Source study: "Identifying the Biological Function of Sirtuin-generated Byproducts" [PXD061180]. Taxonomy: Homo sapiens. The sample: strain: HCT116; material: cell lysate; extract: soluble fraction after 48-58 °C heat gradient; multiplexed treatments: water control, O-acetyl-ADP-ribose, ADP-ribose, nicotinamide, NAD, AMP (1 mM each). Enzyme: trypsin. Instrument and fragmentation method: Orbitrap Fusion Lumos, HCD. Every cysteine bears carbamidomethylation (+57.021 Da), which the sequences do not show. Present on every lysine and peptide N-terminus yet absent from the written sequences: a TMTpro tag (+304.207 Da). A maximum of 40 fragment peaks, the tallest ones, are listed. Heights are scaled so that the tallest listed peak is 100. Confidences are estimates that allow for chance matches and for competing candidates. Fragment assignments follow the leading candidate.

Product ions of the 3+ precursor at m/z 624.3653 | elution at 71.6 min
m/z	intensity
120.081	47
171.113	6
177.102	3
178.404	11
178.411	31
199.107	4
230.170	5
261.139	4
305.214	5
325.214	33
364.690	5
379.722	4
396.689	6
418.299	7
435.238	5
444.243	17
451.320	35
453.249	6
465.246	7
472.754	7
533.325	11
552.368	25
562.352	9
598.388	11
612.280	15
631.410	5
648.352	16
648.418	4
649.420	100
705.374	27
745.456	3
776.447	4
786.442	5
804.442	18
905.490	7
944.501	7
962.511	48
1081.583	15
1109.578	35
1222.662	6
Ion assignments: 451.320 (y1) | 552.368 (y2) | 649.420 (y3) | 325.214 (y3++) | 418.299 (b1) | 533.325 (b2) | 648.352 (b3) | 705.374 (b4) | 804.442 (b5) | 905.490 (b6) | 962.511 (b7) | 1109.578 (b8) | 1222.662 (b9) | 631.410 (y3-H2O) | 944.501 (b7-H2O) | 776.447 (a5) | 1081.583 (a8) | 171.113 (int PT-CO) | 199.107 (int PT) | 120.081 (F immonium) | 305.214 (whole tag)
Suggested sequence: LDN[+0.9840]GVTGFIPTK
Certainty: 99%
Also possible: none
PTMs: deamidation on N3 | Theoretical neutral mass: 1870.0697 Da | Share of listed intensity explained: 74% | Bond coverage: 11 of 11 | Protein: Transcription elongation factor SPT6 (SUPT6H, Q7KZ85) | Protein's organism: Homo sapiens | Neutral mass: 1870.074 Da